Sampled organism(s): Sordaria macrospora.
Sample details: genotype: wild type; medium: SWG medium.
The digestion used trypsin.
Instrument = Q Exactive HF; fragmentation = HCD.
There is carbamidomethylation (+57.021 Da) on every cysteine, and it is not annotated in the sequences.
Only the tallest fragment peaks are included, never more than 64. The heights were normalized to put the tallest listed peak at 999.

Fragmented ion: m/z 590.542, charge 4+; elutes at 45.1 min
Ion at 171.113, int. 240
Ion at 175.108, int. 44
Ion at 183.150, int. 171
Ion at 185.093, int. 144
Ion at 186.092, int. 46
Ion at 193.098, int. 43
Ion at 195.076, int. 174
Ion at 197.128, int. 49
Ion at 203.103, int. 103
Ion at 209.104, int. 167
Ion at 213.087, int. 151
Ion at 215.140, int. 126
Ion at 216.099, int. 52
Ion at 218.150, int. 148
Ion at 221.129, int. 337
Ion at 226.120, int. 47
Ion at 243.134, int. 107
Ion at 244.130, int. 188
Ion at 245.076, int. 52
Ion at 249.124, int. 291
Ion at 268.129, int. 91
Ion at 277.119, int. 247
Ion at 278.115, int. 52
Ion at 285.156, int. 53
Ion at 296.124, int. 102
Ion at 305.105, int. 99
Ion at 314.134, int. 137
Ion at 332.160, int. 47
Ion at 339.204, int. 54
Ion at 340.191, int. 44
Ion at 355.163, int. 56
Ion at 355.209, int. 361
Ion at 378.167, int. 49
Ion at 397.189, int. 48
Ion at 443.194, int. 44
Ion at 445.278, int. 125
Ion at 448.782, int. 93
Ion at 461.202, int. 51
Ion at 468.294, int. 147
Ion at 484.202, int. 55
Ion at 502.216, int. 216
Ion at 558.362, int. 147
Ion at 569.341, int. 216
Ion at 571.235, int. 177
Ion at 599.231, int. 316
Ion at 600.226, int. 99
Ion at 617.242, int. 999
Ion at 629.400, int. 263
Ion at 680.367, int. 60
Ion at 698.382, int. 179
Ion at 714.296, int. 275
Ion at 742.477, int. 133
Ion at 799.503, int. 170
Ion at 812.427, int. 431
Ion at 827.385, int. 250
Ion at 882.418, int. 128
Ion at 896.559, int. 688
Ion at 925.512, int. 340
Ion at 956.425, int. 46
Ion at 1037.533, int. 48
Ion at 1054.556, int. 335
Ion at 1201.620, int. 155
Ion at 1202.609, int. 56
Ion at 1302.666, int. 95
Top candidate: KDEEDPIETTFELNETLHAK
Conf.: 0.99
Alternative assignments: nothing close
Elemental formula: C102H159N25O39
Theoretical neutral mass: 2358.1227 Da
Share of listed intensity explained: 65%
Bonds covered: 16 of 19
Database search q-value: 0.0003
Source protein: Prefoldin subunit 3 (SMACR_03704, A0A8S9A2M7)
Residues whose order the peaks leave open: K1-D2, A19-K20
What each peak is:
Ion at 171.113, int. 240 "?"
Ion at 175.108, int. 44 "TT-CO internal"
Ion at 183.150, int. 171 "?"
Ion at 185.093, int. 144 "DP-CO internal"
Ion at 186.092, int. 46 "?"
Ion at 193.098, int. 43 "?"
Ion at 195.076, int. 174 "?"
Ion at 197.128, int. 49 "TL-H2O internal"
Ion at 203.103, int. 103 "TT internal"
Ion at 209.104, int. 167 "HA internal"
Ion at 213.087, int. 151 "DP internal"
Ion at 215.140, int. 126 "TL internal"
Ion at 216.099, int. 52 "?"
Ion at 218.150, int. 148 "y2"
Ion at 221.129, int. 337 "TF-CO internal"
Ion at 226.120, int. 47 "b2-H2O"
Ion at 243.134, int. 107 "IE internal"
Ion at 244.130, int. 188 "b2"
Ion at 245.076, int. 52 "DE internal"
Ion at 249.124, int. 291 "TF internal"
Ion at 268.129, int. 91 "?"
Ion at 277.119, int. 247 "FE internal"
Ion at 278.115, int. 52 "?"
Ion at 285.156, int. 53 "?"
Ion at 296.124, int. 102 "?"
Ion at 305.105, int. 99 "?"
Ion at 314.134, int. 137 "?"
Ion at 332.160, int. 47 "?"
Ion at 339.204, int. 54 "?"
Ion at 340.191, int. 44 "?"
Ion at 355.163, int. 56 "b3-H2O"
Ion at 355.209, int. 361 "y3"
Ion at 378.167, int. 49 "TFE internal"
Ion at 397.189, int. 48 "?"
Ion at 443.194, int. 44 "?"
Ion at 445.278, int. 125 "?"
Ion at 448.782, int. 93 "?"
Ion at 461.202, int. 51 "?"
Ion at 468.294, int. 147 "y4"
Ion at 484.202, int. 55 "b4-H2O"
Ion at 502.216, int. 216 "b4"
Ion at 558.362, int. 147 "?"
Ion at 569.341, int. 216 "y5"
Ion at 571.235, int. 177 "?"
Ion at 599.231, int. 316 "b5-H2O"
Ion at 600.226, int. 99 "?"
Ion at 617.242, int. 999 "b5"
Ion at 629.400, int. 263 "?"
Ion at 680.367, int. 60 "y6-H2O"
Ion at 698.382, int. 179 "y6"
Ion at 714.296, int. 275 "b6"
Ion at 742.477, int. 133 "?"
Ion at 799.503, int. 170 "?"
Ion at 812.427, int. 431 "y7"
Ion at 827.385, int. 250 "b7"
Ion at 882.418, int. 128 "?"
Ion at 896.559, int. 688 "?"
Ion at 925.512, int. 340 "y8"
Ion at 956.425, int. 46 "b8"
Ion at 1037.533, int. 48 "y9-NH3"
Ion at 1054.556, int. 335 "y9"
Ion at 1201.620, int. 155 "y10"
Ion at 1202.609, int. 56 "?"
Ion at 1302.666, int. 95 "y11"